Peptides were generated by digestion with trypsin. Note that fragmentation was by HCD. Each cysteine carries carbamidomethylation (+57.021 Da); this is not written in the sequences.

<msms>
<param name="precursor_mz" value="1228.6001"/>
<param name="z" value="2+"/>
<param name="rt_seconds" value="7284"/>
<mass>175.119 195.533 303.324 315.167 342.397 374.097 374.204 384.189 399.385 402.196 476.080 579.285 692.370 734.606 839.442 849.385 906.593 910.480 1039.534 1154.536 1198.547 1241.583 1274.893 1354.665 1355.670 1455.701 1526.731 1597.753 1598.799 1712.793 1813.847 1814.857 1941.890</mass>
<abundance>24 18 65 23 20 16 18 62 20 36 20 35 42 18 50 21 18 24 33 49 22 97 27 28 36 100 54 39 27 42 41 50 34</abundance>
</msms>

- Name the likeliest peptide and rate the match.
  ISNSIQTDAATLSDEAFIEQFR (99%)

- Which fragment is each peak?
  - 175.119: y1
- 579.285: y4
- 692.370: y5
- 839.442: y6
- 910.480: y7
- 1039.534: y8
- 1154.536: y9
- 1241.583: y10
- 1354.665: y11
- 1455.701: y12
- 1526.731: y13
- 1712.793: y15
- 1813.847: y16
- 1941.890: y17
- 315.167: b3
- 402.196: b4
- 384.189: b4-H2O
- 374.204: a4
- 1355.670: y11 13C
- 1814.857: y16 13C

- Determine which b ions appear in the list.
  b3 and b4.